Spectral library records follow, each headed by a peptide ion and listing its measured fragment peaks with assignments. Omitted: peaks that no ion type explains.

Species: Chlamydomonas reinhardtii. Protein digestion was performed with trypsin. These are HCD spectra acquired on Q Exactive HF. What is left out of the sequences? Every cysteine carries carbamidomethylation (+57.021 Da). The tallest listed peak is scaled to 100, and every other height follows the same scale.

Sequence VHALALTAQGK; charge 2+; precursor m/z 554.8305
101.072 (9) = Imm-Q
110.072 (56) = Imm-H
129.102 (19) = y1-H2O+
130.086 (10) = y1-NH3+
147.113 (15) = y1+
186.124 (9) = y2-H2O+
204.133 (24) = y2+
209.140 (29) = a2+
237.135 (100) = b2+
256.165 (10) = int(ALA)
308.171 (43) = b3+
315.167 (12) = y3-NH3+
332.197 (10) = y3+
403.230 (14) = y4+
492.293 (10) = b5+
504.279 (14) = y5+
505.292 (27) = y10++
688.406 (15) = y7+
801.486 (28) = y8+
872.517 (46) = y9+
Certainty: secure

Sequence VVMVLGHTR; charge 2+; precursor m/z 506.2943
104.053 (19) = Imm-M
110.072 (24) = Imm-H
158.091 (9) = y1-NH3+
171.149 (100) = a2+
175.120 (30) = y1+
199.144 (69) = b2+
276.166 (10) = y2+
330.185 (32) = b3+
407.228 (8) = y7++
470.246 (45) = y4+
583.332 (76) = y5+
682.401 (43) = y6+
813.441 (94) = y7+
912.514 (11) = y8+
Certainty: secure